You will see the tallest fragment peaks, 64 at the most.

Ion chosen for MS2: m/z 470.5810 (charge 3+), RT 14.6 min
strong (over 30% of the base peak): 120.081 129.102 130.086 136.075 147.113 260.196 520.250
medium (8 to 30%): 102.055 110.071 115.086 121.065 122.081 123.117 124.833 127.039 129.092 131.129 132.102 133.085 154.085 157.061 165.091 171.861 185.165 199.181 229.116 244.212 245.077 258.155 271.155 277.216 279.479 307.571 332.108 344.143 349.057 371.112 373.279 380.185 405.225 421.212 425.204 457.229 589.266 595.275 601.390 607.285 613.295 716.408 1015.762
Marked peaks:
102.055	E immonium
120.081	F immonium
129.102	y1-H2O
130.086	y1-NH3
147.113	y1
258.155	b2
260.196	y2
332.108	int(SDE)
344.143	int(DEV)
373.279	y3
405.225	b3
457.229	int(DEVI)
520.250	b4
589.266	b5-H2O
601.390	y5
607.285	b5
716.408	y6
Leading candidate: RTFDSSDEVILK (very strong, 99%)
Chemical formula: C61H100N16O22
Calculated mass: 1408.7198 Da
Precursor mass error: +1.0 ppm
Protein: Histone lysine demethylase PHF8 (PHF8, Q9UPP1)
Location: 130-141

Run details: The sample was taken from Homo sapiens. Sample details: material: kidney tumour tissue; clinical group: renal cell carcinoma; extract: HLA class I immunopeptides (W6/32 immunoprecipitation); fraction: 2. Take into account that no protease digestion was applied to these peptides. Instrument for these spectra: Q Exactive HF.